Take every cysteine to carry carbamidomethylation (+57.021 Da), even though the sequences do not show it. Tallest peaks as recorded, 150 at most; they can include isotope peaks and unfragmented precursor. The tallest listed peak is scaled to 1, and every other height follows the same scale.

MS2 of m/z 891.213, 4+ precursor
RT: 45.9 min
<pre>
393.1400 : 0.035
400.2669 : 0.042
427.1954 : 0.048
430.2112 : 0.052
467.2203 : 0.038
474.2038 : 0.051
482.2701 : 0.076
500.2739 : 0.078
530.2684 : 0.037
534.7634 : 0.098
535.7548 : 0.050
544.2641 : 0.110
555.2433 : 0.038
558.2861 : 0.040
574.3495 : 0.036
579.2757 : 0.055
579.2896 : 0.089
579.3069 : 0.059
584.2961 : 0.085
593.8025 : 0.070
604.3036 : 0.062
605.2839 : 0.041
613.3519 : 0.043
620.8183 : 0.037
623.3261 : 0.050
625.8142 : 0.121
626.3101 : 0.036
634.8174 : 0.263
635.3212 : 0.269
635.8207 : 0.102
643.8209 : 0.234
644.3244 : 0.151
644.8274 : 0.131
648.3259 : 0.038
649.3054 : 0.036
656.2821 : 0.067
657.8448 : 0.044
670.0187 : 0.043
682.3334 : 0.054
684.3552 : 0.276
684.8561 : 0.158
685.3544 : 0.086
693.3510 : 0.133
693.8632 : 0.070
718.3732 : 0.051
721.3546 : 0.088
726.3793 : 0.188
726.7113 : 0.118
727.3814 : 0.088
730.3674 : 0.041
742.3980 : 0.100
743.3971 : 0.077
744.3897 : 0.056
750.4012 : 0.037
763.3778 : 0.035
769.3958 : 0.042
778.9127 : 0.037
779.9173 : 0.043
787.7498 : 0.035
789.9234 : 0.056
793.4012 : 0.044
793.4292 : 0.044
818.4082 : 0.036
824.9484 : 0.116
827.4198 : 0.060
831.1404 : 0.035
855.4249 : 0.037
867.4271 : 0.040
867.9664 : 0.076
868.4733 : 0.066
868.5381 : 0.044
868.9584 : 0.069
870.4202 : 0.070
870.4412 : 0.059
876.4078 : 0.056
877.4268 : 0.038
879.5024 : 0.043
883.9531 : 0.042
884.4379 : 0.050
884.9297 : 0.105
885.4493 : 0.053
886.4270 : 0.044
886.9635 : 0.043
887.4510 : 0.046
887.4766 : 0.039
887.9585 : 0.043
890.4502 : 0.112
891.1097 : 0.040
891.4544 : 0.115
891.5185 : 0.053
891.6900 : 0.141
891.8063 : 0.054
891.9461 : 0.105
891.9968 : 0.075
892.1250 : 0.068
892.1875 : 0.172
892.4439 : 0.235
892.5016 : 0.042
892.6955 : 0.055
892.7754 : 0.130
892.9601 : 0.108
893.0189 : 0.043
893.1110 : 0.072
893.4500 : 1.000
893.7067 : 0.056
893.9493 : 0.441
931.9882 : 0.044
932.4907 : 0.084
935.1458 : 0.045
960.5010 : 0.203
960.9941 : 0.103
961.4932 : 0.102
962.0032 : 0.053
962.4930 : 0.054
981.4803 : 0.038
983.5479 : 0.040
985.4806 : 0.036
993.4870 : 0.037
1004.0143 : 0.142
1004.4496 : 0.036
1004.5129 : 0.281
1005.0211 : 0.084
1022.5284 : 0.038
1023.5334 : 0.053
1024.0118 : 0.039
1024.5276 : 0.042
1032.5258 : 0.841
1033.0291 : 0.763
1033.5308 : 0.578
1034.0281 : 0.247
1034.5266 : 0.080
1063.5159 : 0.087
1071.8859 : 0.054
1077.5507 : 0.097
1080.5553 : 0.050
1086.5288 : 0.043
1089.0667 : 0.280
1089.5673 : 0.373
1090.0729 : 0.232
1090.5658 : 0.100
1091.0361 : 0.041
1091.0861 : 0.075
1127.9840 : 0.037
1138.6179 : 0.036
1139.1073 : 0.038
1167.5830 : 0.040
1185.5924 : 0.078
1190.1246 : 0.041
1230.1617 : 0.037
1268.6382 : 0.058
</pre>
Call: KEEILEQDTVTVIGSGQSAAEVFFDLLQNRPK
How sure: confident, 99%
Mods: none; Explained intensity: 54%; Bond coverage: 18 of 31; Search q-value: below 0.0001; Residues the ladder does not order: K1-I4, S18-A19, A20-F24, L26-N29, R30-K32
Fragment annotation: 400.2669 (y3), 482.2701 (b4-H2O), 500.2739 (b4), 534.7634 (b9-H2O(2+)), 584.2961 (b10-H2O(2+)), 613.3519 (b5), 634.8174 (b11-H2O(2+)), 635.3212 (b11-NH3(2+)), 635.8207 (b11-NH3(2+) M+1), 643.8209 (b11(2+)), 644.3244 (b11(2+) M+1), 644.8274 (b11(2+) M+2), 684.3552 (b12-H2O(2+)), 684.8561 (b12-H2O(2+) M+1), 685.3544 (b12-H2O(2+) M+2), 693.3510 (b12(2+)), 726.3793 (y20(3+)), 726.7113 (y20(3+) M+1), 742.3980 (b6), 743.3971 (b6 M+1), 744.3897 (y12-H2O(2+)), 769.3958 (b14-H2O(2+)), 779.9173 (y13-H2O(2+)), 867.9664 (y15(2+)), 868.4733 (y15(2+) M+1), 868.5381 (y7), 870.4412 (b7), 886.9635 (p-NH3(4+)), 931.9882 (y16(2+)), 932.4907 (y16(2+) M+1), 960.5010 (y17(2+)), 960.9941 (y17(2+) M+1), 961.4932 (y17(2+) M+2), 962.0032 (y17(2+) M+3), 983.5479 (y8), 985.4806 (b8), 993.4870 (b19(2+)), 1004.0143 (y18(2+)), 1004.5129 (y18(2+) M+1), 1005.0211 (y18(2+) M+2), 1023.5334 (y19-H2O(2+)), 1024.0118 (y19-NH3(2+)), 1032.5258 (y19(2+)), 1033.0291 (y19(2+) M+1), 1033.5308 (y19(2+) M+2), 1034.0281 (y19(2+) M+3), 1080.5553 (y20-NH3(2+)), 1086.5288 (b9), 1089.0667 (y20(2+)), 1089.5673 (y20(2+) M+1), 1090.0729 (y20(2+) M+2), 1090.5658 (y20(2+) M+3), 1138.6179 (y21(2+)), 1167.5830 (b10-H2O), 1185.5924 (b10), 1230.1617 (y23-NH3(2+)), 1268.6382 (b11-H2O)

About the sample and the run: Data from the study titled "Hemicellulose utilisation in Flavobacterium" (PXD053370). Sample source (organism): Flavobacterium sp. F52. Conditions of this sample: strain: DSM2064 (UW101); material: whole cells; medium: minimal A medium with glucose. The proteins were cleaved with trypsin. Instrument for these spectra: Orbitrap Fusion.